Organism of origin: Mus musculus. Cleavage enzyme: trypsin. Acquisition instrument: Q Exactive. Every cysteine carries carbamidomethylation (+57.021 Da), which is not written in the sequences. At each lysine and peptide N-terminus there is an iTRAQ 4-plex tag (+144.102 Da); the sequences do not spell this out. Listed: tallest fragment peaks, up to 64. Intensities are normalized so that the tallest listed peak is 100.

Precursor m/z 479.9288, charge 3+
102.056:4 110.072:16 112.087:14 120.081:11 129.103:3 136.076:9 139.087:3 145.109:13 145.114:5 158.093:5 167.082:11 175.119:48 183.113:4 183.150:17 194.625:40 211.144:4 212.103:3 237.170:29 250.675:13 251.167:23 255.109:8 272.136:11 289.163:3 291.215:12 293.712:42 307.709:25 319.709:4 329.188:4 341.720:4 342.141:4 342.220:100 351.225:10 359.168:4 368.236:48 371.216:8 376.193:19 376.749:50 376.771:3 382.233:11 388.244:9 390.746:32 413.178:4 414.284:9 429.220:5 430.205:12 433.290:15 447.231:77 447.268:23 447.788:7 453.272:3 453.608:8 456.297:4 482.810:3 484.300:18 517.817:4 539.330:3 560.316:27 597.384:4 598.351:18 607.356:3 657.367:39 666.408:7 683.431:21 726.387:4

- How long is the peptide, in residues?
  It contains 11 residues.

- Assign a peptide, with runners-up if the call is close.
  SRLLS(ph)PIASNR (secure)

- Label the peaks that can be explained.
  * 112.087 = imm R-NH3
* 145.109 = cleaved tag
* 158.093 = y1-NH3
* 175.119 = y1
* 183.150 = internal PI-CO
* 194.625 = b2^2+
* 211.144 = internal PI
* 251.167 = b3^2+
* 272.136 = y2-NH3
* 289.163 = y2
* 307.709 = b4^2+
* 329.188 = y6^2+
* 342.220 = b5-H3PO4^2+
* 359.168 = y3-NH3
* 371.216 = b2-NH3
* 376.193 = y3
* 388.244 = b2
* 390.746 = b6-H3PO4^2+
* 429.220 = y4-H2O
* 430.205 = y4-NH3
* 447.231 = y4
* 447.268 = p-H3PO4^3+
* 482.810 = b8-H3PO4^2+
* 484.300 = b3-NH3
* 560.316 = y5
* 597.384 = b4-NH3
* 657.367 = y6
* 683.431 = b5-H3PO4
* 726.387 = y7-H3PO4